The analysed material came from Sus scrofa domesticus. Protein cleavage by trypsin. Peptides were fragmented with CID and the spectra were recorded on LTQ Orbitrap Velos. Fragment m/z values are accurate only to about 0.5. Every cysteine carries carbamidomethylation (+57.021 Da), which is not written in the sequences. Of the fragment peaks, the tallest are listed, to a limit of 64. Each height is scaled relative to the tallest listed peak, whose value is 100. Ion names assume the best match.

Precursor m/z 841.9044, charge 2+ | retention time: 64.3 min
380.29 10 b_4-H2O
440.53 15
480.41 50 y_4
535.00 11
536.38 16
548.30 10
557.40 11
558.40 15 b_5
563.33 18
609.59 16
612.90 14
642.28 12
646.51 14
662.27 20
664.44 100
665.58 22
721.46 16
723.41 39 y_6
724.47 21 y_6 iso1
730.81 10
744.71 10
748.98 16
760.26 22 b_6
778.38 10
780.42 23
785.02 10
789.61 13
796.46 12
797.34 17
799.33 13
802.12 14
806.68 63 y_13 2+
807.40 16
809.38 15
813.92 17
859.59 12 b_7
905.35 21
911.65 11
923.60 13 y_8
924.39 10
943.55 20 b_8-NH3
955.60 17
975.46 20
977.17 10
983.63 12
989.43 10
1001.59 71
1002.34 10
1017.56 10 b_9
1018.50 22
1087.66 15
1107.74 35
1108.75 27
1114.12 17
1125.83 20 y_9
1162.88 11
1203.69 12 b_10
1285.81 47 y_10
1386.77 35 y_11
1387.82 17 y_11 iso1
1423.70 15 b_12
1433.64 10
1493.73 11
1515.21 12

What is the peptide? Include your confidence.
APQTCW[Oxidation]VTGWGYLK (fairly confident)

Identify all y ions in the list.
y4, y6, y8, y9, y10, y11 and y13.

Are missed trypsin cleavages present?
None.

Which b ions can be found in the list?
b5, b6, b7, b9, b10 and b12.